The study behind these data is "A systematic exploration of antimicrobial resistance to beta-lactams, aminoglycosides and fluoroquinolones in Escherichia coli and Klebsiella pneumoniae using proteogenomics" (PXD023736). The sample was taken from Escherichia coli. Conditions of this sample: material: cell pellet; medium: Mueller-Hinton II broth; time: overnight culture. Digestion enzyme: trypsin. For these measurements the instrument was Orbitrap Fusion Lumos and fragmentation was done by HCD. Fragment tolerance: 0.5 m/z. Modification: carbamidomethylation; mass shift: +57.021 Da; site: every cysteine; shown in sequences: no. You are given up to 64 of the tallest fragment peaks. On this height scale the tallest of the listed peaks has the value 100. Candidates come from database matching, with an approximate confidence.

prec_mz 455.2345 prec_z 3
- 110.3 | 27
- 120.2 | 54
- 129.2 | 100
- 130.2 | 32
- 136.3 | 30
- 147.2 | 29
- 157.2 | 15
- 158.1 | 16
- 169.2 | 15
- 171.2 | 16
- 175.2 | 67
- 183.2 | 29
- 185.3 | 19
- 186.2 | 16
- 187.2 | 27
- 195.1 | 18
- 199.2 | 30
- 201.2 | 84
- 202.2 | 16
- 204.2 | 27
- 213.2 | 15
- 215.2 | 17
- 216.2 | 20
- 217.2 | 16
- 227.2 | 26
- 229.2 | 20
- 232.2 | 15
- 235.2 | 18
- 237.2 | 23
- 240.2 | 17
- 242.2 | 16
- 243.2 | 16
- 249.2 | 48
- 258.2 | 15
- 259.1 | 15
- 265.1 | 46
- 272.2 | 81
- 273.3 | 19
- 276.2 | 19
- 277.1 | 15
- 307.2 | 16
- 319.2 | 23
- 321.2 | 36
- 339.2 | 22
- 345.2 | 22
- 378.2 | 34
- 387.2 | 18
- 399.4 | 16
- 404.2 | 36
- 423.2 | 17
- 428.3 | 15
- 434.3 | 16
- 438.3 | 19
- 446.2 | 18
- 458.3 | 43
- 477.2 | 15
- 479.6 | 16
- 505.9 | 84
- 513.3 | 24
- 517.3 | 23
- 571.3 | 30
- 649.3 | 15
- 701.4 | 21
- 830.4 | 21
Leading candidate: DLLKDDM(ox)IQTR
Confidence: 98%
Next best: none close
PTMs: oxidation on M7
Chemical formula: C56H98N16O21S
Backbone bonds with an ion: 5 of 10
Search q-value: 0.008
Protein match: Formate hydrogenlyase subunit 5 (hycE, P16431)
Position in protein: 336-346
Protein's organism: Escherichia coli
Precursor neutral mass: 1362.682 Da
Peaks accounted for:
175.2,y1
276.2,y2
404.2,y3
517.3,y4
229.2,b2
158.1,y1-NH3
258.2,y2-H2O
387.2,y3-NH3
201.2,a2